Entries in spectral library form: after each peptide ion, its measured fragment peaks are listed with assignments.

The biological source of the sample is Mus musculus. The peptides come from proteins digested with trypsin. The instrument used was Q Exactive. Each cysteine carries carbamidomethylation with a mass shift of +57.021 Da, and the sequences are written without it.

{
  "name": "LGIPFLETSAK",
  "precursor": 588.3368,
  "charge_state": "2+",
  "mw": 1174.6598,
  "masses": [101.070,102.055,104.053,110.072,115.087,116.071,120.081,129.102,130.086,133.086,136.076,143.118,147.112,155.070,155.082,159.092,171.112,175.119,183.113,183.149,187.144,197.128,200.139,201.123,211.144,215.138,217.135,245.128,249.159,257.124,284.195,406.228,535.268,640.298,648.357,795.425,892.477,899.524,925.546,1063.569],
  "heights": [43,69,43,178,26,48,320,417,33,98,181,55,66,50,20,50,51,45,26,23,77,34,19,55,23,47,91,72,33,21,21,54,51,23,150,130,999,49,19,20],
  "ann": ["","immonium E","","","","","immonium F","y1-H2O","y1-NH3","","","a2","y1","","","","b2","","","IP-CO internal","","","y2-H2O","y2-NH3","IP internal","","PF-CO internal","PF internal","","","b3","y4","y5","","y6","y7","y8","","",""]
}
ID confidence: near certain, 99%